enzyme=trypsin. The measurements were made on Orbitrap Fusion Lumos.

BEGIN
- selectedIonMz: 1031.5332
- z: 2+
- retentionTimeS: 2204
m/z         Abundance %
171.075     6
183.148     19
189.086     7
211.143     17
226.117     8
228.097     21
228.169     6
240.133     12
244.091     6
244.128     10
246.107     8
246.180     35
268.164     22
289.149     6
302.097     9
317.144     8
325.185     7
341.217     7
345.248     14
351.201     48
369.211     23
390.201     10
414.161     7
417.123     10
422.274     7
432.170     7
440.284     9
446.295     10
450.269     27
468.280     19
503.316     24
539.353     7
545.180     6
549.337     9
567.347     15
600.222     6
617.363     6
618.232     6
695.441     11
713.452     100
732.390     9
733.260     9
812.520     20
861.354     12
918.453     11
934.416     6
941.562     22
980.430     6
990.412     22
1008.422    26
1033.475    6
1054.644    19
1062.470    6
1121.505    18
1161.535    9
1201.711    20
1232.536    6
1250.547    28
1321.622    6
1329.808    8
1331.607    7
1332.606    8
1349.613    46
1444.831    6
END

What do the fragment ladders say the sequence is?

The precursor, m/z 1031.5332 with charge state 2+, has neutral mass 2061.052 Da.

y ions: C-terminus first, starting mass water plus a proton (19.018):
y2 246.180: +227.162 = possibly K + V (order not shown)
y3 345.248: +99.068 = V
y4 446.295: +101.047 = T
y5 503.316: +57.021 = G
y7 713.452: +210.136 = possibly L/I + P (order not shown)
y8 812.520: +99.068 = V
y9 941.562: +129.042 = E
y10 1054.644: +113.082 = L/I
y11 1201.711: +147.067 = F
y12 1329.808: +128.097 = K
y13 1444.831: +115.023 = D
Gap between the last y ion and the whole peptide (MH+): 617.23 = an open gap

b series, read from the N-terminus, beginning at a proton (1.007):
b2 189.086: +188.079 = possibly G + M, or S + T (order not shown)
b3 246.107: +57.021 = G
b4 317.144: +71.037 = A
b5 432.170: +115.026 = D
b ion 618.232: +186.062 = possibly W, or A + D, or E + G (order not shown)
b ion 733.260: +115.028 = D
b ion 861.354: +128.094 = K
b ion 1008.422: +147.068 = F
b ion 1121.505: +113.083 = L/I
b ion 1250.547: +129.042 = E
b ion 1349.613: +99.066 = V

These steps get as far as {188.079}GAD{186.062}DKFLEV{210.136}GTV{227.162}, leaving the gaps open. Each L may be isoleucine.

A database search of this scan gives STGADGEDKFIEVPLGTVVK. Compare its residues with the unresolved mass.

ST weighs 188.080, for the gap of 188.079.
GE weighs 186.064, for the gap of 186.062.
PL weighs 210.137, for the gap of 210.136.
VK weighs 227.163, for the gap of 227.162.
The whole peptide comes to 2061.063 Da, against 2061.052 measured.

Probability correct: 0.99
Labelled peaks:
246.180 → y2
345.248 → y3
446.295 → y4
503.316 → y5
713.452 → y7
812.520 → y8
941.562 → y9
1054.644 → y10
1201.711 → y11
1329.808 → y12
1444.831 → y13
189.086 → b2
246.107 → b3
317.144 → b4
432.170 → b5
618.232 → b7
733.260 → b8
861.354 → b9
1008.422 → b10
1121.505 → b11
1250.547 → b12
1349.613 → b13
228.169 → y2-H2O
695.441 → y7-H2O
171.075 → b2-H2O
228.097 → b3-H2O
414.161 → b5-H2O
600.222 → b7-H2O
990.412 → b10-H2O
1232.536 → b12-H2O
1331.607 → b13-H2O
289.149 → a4
980.430 → a10
1321.622 → a13
183.148 → int. PL-CO
211.143 → int. PL
244.091 → int. GAD
244.128 → int. DK
268.164 → int. PLG
302.097 → int. DGE
369.211 → int. PLGT
390.201 → int. FIE
417.123 → int. DGED
468.280 → int. PLGTV
567.347 → int. PLGTVV
1332.606 → b13-H2O 13C